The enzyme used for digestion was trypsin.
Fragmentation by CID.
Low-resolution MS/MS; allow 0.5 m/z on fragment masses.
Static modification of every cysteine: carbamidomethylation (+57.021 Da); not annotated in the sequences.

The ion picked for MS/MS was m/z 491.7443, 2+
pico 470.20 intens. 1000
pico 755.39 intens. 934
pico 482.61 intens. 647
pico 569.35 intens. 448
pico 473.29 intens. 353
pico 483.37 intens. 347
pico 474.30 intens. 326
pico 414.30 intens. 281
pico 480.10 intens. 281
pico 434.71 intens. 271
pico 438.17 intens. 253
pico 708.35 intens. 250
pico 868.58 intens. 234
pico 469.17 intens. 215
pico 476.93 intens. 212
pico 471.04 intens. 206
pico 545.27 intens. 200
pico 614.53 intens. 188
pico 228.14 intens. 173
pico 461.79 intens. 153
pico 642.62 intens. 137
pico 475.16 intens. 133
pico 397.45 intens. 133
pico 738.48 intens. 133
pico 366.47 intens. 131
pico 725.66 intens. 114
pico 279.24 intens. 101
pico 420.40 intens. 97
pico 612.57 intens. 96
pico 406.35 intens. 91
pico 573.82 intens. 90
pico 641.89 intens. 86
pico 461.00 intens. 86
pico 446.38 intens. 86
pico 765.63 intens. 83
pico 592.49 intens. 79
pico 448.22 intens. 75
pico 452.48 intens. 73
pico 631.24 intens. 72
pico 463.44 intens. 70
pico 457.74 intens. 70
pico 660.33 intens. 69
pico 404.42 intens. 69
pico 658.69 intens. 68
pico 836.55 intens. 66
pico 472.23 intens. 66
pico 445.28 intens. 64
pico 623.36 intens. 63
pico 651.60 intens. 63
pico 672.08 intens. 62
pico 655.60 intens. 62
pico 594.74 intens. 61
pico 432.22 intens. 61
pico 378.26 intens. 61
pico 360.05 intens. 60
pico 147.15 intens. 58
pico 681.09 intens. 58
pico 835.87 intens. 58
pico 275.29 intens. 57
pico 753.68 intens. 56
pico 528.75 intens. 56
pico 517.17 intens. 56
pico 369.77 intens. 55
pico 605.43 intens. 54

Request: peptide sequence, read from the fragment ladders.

The precursor is at m/z 491.7443, its charge is 2+, and its neutral mass is 981.474 Da.

Reading the y ions from the C-terminus, with water plus a proton (19.018) as the start:
y1 147.15: +128.13 = K/Q
y2 275.29: +128.14 = K/Q
y3 438.17: +162.88 = Y
y4 569.35: +131.18 = M
y5 755.39: +186.04 = W
y6 868.58: +113.19 = L/I
Subtract the last y ion from the whole peptide (MH+): 113.90 = tentatively N, or G + G

b ladder as read from the N-terminus, with a proton (1.007) as the base:
b2 228.14: +227.13 = a gap that fits A + R, or K/Q + V, or L/I + N (order open)
b3 414.30: +186.16 = W
b4 545.27: +130.97 = M
b5 708.35: +163.08 = Y
b6 836.55: +128.20 = K/Q
How far from the last b ion to MH+ minus water? 127.92 = K/Q

Reading, N- to C-terminus: <gap 113.90>LWMY(K/Q)(K/Q) (unresolved stretches are given as masses). Read L as L or I.

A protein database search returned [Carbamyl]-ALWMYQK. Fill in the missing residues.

[Carbamyl]-A accounts for the 113.90 gap (calc. 114.043).
The peptide's calculated mass is 981.474 Da.

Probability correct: 85%
Assigned peaks: 755.39 -> y5; 482.61 -> precursor-H2O++; 569.35 -> y4; 414.30 -> b3; 434.71 -> y6++; 438.17 -> y3; 708.35 -> b5; 868.58 -> y6; 545.27 -> b4; 228.14 -> b2; 836.55 -> b6; 378.26 -> y5++; 147.15 -> y1; 275.29 -> y2